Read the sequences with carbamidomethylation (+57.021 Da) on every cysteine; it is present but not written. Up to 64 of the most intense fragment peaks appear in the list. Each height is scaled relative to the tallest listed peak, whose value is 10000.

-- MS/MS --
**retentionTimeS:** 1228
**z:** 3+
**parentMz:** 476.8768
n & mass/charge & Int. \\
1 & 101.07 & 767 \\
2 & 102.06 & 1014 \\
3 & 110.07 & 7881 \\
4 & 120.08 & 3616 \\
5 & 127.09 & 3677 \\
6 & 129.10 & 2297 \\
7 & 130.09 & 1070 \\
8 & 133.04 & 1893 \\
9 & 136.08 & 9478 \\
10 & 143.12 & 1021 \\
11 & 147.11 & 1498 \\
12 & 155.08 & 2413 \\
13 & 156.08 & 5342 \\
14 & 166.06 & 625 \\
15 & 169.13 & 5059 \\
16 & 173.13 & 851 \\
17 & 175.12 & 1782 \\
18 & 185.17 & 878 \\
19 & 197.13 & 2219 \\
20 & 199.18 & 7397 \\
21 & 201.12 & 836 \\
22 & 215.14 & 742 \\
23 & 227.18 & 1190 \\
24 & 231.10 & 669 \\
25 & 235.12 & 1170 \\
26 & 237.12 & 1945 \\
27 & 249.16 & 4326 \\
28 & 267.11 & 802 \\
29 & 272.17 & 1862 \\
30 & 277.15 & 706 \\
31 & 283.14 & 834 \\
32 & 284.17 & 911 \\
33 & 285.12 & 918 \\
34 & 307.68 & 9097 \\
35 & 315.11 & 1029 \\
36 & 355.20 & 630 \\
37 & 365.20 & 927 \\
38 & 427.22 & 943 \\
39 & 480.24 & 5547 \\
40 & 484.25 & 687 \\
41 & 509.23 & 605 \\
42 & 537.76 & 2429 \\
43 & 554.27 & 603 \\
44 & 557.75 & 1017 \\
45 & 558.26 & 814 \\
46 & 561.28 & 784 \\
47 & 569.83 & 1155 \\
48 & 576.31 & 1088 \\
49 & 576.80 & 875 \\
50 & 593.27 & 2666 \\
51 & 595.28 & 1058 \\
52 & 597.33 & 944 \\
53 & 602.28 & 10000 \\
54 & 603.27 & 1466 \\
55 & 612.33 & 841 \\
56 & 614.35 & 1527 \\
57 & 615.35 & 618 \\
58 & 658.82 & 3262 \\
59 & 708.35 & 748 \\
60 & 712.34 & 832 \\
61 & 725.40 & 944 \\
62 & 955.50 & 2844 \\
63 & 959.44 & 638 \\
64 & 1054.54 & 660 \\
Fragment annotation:
156.08	y1+
285.12	y2+
561.28	y4+
708.35	y5+
509.23	y8++
557.75	y9++
155.08	b2+
315.11	b3+
267.11	y2-H2O+
127.09	a2+
102.06	E immonium
110.07	H immonium
120.08	F immonium
133.04	C(cam) immonium
136.08	Y immonium
Assignment: GPCPDGHFYLEH (80%)

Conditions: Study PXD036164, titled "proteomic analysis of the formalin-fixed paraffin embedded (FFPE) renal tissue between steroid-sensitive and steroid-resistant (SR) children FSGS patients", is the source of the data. Sampled organism(s): Homo sapiens. Experimental condition: material: kidney biopsy, formalin-fixed paraffin-embedded; clinical group: focal segmental glomerulosclerosis (children). Protease: trypsin. Precursors were fragmented using HCD; instrument: Q Exactive HF.